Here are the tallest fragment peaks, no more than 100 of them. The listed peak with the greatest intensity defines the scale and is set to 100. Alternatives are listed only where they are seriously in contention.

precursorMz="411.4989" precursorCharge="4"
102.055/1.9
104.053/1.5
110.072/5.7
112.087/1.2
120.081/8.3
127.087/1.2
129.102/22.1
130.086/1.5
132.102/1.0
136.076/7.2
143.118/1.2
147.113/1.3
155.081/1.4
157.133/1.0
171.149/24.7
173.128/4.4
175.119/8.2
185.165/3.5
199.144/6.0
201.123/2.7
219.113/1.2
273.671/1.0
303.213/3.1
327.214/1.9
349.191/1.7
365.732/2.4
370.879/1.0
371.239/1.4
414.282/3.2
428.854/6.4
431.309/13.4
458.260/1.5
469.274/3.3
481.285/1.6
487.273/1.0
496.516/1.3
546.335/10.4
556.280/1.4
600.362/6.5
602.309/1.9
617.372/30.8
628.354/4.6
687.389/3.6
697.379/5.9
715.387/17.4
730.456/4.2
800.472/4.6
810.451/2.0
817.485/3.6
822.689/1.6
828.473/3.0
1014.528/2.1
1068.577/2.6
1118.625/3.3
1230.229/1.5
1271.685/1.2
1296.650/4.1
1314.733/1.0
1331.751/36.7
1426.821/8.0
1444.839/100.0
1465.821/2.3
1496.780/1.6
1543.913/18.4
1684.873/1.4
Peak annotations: 175.119 = y1 +R, 303.213 = y2 +K, 431.309 = y3 +K, 546.335 = y4 +D, 273.671 = y4++, 617.372 = y5 +A, 730.456 = y6 +I, 365.732 = y6++, 817.485 = y7 +S, 1118.625 = y10 +PGF, 1331.751 = y12 +GR, 1444.839 = y13 +L, 1543.913 = y14 +V, 199.144 = b2 +VV, 414.282 = y3-NH3, 1314.733 = y12-NH3, 1426.821 = y13-H2O, 171.149 = a2, 127.087 = int. PG-CO, 155.081 = int. PG, 173.128 = int. SI-CO, 201.123 = int. SI, 327.214 = int. LGR, 112.087 = imm(R-NH3), 120.081 = imm(F)
Rank 1: VVLGRPGFSIADKKR
Reliability: 99%
Monoisotopic mass: 1641.9679 Da; Error: -0.8 ppm; Explained intensity: 69%; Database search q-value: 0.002; Source protein: Large ribosomal subunit protein uL5 (Rpl11, Q9CXW4); Protein positions: 132-146; Organism: Mus musculus

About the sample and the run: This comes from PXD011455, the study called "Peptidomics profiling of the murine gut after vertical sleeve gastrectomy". The material is from Mus musculus. The sample: extract: 80% acetonitrile supernatant, HLB solid phase extraction, reduced and alkylated peptides. Prep note: protease digestion skipped. For these measurements the instrument was Q Exactive.